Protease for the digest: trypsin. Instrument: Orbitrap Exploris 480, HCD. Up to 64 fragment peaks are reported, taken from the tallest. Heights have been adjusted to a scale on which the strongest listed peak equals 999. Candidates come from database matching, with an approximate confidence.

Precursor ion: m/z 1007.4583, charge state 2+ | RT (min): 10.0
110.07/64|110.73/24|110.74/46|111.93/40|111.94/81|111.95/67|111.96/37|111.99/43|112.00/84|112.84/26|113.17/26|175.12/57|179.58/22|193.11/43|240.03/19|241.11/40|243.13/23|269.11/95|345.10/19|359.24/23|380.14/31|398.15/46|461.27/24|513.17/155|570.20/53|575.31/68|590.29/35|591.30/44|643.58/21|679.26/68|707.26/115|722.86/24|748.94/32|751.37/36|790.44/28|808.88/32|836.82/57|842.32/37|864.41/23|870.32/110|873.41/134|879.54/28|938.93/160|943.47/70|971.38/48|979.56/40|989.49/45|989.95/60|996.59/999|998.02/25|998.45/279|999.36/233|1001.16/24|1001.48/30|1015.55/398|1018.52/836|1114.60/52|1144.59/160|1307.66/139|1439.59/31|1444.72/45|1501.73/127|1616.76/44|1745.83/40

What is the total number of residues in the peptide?
Peptide length = 17 residues.

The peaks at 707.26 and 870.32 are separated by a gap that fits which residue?
gap=163.06; residue=tyrosine (Y); residue mass=163.06

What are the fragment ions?
175.12 y1, 359.24 y3, 575.31 y5, 790.44 y7, 1015.55 y9, 1144.59 y10, 1307.66 y11, 1444.72 y12, 722.86 y12(2+), 1501.73 y13, 751.37 y13(2+), 1616.76 y14, 808.88 y14(2+), 1745.83 y15, 873.41 y15(2+), 938.93 y16(2+), 269.11 b2, 398.15 b3, 513.17 b4, 570.20 b5, 707.26 b6, 870.32 b7, 999.36 b8, 1439.59 b12, 864.41 y15-H2O(2+), 380.14 b3-H2O, 241.11 a2, 679.26 a6, 842.32 a7, 998.45 precursor-H2O(2+), 243.13 int. EL, 110.07 H immonium

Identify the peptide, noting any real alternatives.
HMEDGHYEPQSKSELAR
Conf.: confident, 99%

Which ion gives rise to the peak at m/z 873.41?
That's y15(2+) at m/z 873.41, in other words the last 15 residues (EDGHYEPQSKSELAR), charge 2+.